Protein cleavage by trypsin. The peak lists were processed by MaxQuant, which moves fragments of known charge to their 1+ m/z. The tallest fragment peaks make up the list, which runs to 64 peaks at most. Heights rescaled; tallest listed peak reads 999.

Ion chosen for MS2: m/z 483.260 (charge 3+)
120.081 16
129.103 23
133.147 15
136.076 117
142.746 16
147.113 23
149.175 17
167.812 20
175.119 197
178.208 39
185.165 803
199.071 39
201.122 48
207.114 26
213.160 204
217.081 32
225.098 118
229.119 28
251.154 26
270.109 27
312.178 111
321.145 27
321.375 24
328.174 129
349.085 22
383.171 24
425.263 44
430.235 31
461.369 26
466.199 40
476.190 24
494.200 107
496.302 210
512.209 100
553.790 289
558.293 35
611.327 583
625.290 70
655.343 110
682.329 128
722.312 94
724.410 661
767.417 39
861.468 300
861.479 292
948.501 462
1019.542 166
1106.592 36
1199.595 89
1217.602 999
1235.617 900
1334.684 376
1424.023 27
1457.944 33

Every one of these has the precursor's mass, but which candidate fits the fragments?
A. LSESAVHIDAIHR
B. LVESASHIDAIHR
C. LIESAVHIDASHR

Option: B; peptide: LVESASHIDAIHR. Matched b and y ions: 9 for A, 13 for B and 3 for C.

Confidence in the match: 99%
Ion assignments:
y1 175.119
a2 185.165
internal ES-H2O 199.071
internal VE-CO 201.122
b2 213.160
internal ES 217.081
internal SH 225.098
internal VE 229.119
y2 312.178
internal SASH 383.171
y3 425.263
y4 496.302
y10(2+) 553.790
y5 611.327
y6 724.410
y7 861.468
y8 948.501
y9 1019.542
y11-H2O 1217.602
y11 1235.617
y12 1334.684